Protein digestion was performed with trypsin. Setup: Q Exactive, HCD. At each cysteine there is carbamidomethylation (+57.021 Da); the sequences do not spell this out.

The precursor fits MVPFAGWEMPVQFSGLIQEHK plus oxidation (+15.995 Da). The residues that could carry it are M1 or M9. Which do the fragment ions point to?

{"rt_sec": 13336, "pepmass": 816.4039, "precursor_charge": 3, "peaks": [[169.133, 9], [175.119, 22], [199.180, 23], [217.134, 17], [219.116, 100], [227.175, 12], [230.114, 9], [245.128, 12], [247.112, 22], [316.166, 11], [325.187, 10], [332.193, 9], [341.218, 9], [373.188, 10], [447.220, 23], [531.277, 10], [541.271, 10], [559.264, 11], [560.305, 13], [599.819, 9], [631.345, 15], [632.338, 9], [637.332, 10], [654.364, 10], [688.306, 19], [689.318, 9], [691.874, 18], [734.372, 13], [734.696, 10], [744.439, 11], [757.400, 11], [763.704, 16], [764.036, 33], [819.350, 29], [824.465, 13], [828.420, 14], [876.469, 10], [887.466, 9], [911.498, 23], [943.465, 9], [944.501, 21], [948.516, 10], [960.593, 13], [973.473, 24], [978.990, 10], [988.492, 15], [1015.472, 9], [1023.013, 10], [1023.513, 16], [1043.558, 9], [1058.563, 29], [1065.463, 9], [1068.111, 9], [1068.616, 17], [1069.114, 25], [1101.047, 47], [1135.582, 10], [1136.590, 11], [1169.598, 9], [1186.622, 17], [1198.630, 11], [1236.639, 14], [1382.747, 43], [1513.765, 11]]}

Placement on M1 fits b2 at 247.112, y13++ at 757.400 and y19++ at 1101.047; placement on M9 does not. M[Oxidation]VPFAGWEMPVQFSGLIQEHK, with M1 as the site.

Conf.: near certain
Ions assigned:
* 541.27 = y4
* 654.36 = y5
* 824.47 = y7
* 911.50 = y8
* 1058.56 = y9
* 1186.62 = y10
* 1382.75 = y12
* 691.87 = y12++
* 1513.77 = y13
* 757.40 = y13++
* 943.47 = y16++
* 978.99 = y17++
* 1101.05 = y19++
* 734.37 = y19+++
* 247.11 = b2
* 1065.46 = b9
* 637.33 = y5-NH3
* 1169.60 = y10-NH3
* 219.12 = a2
* 316.17 = a3
* 325.19 = internal-PVQ
* 373.19 = internal-PFAG
* 559.26 = internal-PFAGW
* 688.31 = internal-PFAGWE